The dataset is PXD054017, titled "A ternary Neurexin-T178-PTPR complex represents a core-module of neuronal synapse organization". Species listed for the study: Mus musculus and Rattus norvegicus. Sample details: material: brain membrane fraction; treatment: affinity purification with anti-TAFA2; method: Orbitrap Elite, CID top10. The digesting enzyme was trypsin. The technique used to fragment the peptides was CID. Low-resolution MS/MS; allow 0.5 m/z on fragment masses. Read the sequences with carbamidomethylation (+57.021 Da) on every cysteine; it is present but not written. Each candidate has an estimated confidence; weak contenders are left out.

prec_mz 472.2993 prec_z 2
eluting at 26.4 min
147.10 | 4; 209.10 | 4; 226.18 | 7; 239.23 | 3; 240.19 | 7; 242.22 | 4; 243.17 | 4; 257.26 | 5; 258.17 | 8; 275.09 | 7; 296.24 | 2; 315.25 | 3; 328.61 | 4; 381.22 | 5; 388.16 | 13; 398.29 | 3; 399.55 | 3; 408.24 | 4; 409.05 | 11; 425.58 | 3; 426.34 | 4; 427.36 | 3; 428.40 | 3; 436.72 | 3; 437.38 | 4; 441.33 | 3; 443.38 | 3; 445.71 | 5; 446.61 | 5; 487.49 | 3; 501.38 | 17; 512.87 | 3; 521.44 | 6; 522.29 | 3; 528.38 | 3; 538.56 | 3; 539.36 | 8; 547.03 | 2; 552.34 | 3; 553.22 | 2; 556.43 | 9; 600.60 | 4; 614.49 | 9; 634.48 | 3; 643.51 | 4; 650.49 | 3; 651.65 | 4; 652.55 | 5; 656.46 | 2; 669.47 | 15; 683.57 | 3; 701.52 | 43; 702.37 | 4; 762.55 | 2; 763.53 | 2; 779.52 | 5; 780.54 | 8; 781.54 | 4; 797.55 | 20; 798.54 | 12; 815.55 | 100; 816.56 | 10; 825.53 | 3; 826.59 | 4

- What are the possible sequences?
  KNSILLQK
Confidence in the match: 0.99
Other candidates: -

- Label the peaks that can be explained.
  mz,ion
147.10,y1
226.18,b2-NH3
258.17,y2-NH3
388.16,y3
426.34,b4-NH3
443.38,b4
501.38,y4
539.36,b5-NH3
556.43,b5
614.49,y5
669.47,b6
683.57,y6-H2O
701.52,y6
702.37,y6 isotope
779.52,b7-H2O
780.54,b7-NH3
781.54,b7-NH3 isotope
797.55,b7
815.55,y7
816.56,y7 isotope

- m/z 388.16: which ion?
  At m/z 388.16 the ion is y3, which denotes the last 3 residues (LQK), charge 1+.

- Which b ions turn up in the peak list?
  b4, b5, b6 and b7.

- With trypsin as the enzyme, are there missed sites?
  Yes, 1; the enzyme did not cut after K1.